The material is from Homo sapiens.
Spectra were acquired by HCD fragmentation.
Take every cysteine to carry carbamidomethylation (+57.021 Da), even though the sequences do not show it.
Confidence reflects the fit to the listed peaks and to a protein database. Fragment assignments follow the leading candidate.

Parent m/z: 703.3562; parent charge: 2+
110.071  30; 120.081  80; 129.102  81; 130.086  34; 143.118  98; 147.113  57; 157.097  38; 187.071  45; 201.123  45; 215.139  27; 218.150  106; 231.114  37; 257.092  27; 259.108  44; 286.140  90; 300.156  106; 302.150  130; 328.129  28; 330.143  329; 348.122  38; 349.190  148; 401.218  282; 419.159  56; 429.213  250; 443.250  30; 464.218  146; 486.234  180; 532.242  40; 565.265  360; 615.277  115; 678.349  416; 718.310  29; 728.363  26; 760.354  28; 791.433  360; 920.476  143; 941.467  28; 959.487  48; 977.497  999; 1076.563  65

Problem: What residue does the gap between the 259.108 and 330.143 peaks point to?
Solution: Gap of 71.035 observed, consistent with residue mass 71.037 for alanine (A).

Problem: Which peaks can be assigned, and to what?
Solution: 147.113 y1 +K; 218.150 y2 +A; 349.190 y3 +M; 464.218 y4 +D; 565.265 y5 +T; 678.349 y6 +I; 791.433 y7 +I; 920.476 y8 +E; 977.497 y9 +G; 1076.563 y10 +V; 259.108 b2 +[-17.0265]-QF; 330.143 b3 +A; 429.213 b4 +V; 486.234 b5 +G; 615.277 b6 +E; 728.363 b7 +I; 129.102 y1-H2O; 130.086 y1-NH3; 201.123 y2-NH3; 959.487 y9-H2O; 231.114 a2; 302.150 a3; 401.218 a4; 157.097 int(VG); 187.071 int(GE); 215.139 int(IT); 286.140 int(VGE); 300.156 int(GEI); 348.122 int(TDM); 419.159 int(TDMA); 443.250 int(IITD); 120.081 F immonium

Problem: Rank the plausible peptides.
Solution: [-17.0265]-QFAVGEIITDMAK
Assignment confidence: 0.99
Next best: none close

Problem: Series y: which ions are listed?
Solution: y1, y2, y3, y4, y5, y6, y7, y8, y9 and y10.